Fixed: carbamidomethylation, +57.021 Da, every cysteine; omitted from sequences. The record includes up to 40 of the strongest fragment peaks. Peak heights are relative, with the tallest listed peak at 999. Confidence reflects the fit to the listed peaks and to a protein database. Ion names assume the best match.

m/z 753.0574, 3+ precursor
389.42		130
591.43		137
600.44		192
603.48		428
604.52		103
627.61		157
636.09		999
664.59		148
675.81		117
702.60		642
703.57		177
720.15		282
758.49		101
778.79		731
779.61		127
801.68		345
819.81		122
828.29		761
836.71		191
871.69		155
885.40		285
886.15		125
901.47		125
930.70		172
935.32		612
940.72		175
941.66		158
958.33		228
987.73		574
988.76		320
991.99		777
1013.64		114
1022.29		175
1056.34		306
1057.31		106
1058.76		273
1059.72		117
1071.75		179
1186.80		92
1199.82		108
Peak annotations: y_3 at 389.42, y_5 at 603.48, y_6 at 702.60, y_7 at 801.68, y_8 at 930.70, y_9 at 987.73, y_10 at 1058.76, y_11 at 1186.80, b_6 at 758.49, b_7 at 871.69, b_9 at 1071.75, b_10 at 1199.82, b_10^2+ at 600.44, b_11^2+ at 636.09, b_12^2+ at 664.59, b_14^2+ at 778.79, b_15^2+ at 828.29, b_17^2+ at 935.32, b_18^2+ at 991.99, b_19^2+ at 1056.34, b_10-H2O^2+ at 591.43, b_13-H2O^2+ at 720.15, y_5 isotope at 604.52, y_6 isotope at 703.57, y_9 isotope at 988.76, y_10 isotope at 1059.72
Suggested sequence: [Acetyl]-KQENSELSLQAGEVVDVIEK
Probability: 65%
Other candidates: none

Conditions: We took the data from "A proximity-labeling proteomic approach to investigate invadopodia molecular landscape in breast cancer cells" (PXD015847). The sample was sourced from Homo sapiens. Sample details: strain: MDA-MB-231; material: cells; extract: avidin pulldown of biotinylated proteins. Proteins were digested with trypsin. Mass spectrometer used: LTQ Orbitrap Velos. Fragment m/z values are accurate only to about 0.5.